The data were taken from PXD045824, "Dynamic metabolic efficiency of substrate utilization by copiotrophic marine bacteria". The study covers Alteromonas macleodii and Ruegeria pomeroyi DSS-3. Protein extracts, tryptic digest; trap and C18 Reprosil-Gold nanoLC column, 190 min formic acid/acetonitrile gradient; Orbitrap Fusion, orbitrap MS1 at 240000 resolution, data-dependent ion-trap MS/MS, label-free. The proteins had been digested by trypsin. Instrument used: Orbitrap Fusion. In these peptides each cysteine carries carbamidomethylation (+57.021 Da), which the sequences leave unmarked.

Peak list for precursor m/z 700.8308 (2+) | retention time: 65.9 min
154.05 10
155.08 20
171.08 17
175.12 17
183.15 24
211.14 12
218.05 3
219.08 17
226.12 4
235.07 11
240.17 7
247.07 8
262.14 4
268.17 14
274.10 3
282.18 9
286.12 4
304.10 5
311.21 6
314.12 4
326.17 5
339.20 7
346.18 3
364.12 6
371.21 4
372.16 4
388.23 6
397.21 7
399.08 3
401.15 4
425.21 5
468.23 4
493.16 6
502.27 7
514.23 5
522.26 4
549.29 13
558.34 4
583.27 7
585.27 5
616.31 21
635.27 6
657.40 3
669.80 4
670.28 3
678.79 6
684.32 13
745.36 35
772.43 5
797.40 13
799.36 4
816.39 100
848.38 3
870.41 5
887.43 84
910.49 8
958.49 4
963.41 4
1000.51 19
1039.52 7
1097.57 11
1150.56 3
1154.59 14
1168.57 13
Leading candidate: DMGPLAAENNGGVR
Assignment confidence: 99%
Modified residues: none; Elemental formula: C56H93N19O21S; Error: -3.1 ppm; Matched intensity: 68%; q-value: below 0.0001; Protein: TRAP transporter, DctM subunit (SPO2626, Q5LQ70); Residues: 265-278; Taxon: Ruegeria pomeroyi
Interpreted peaks: 175.12 y1 +R | 388.23 y4 +GGV | 502.27 y5 +N | 616.31 y6 +N | 745.36 y7 +E | 816.39 y8 +A | 887.43 y9 +A | 1000.51 y10 +L | 1097.57 y11 +P | 549.29 y11 2+ | 1154.59 y12 +G | 247.07 b2 +DM | 304.10 b3 +G | 401.15 b4 +P | 514.23 b5 +L | 585.27 b6 +A | 799.36 y8-NH3 | 870.41 y9-NH3 | 219.08 a2 | 155.08 int. GP | 183.15 int. PL-CO | 211.14 int. PL | 268.17 int. GPL | 282.18 int. PLA | 286.12 int. MGP | 339.20 int. GPLA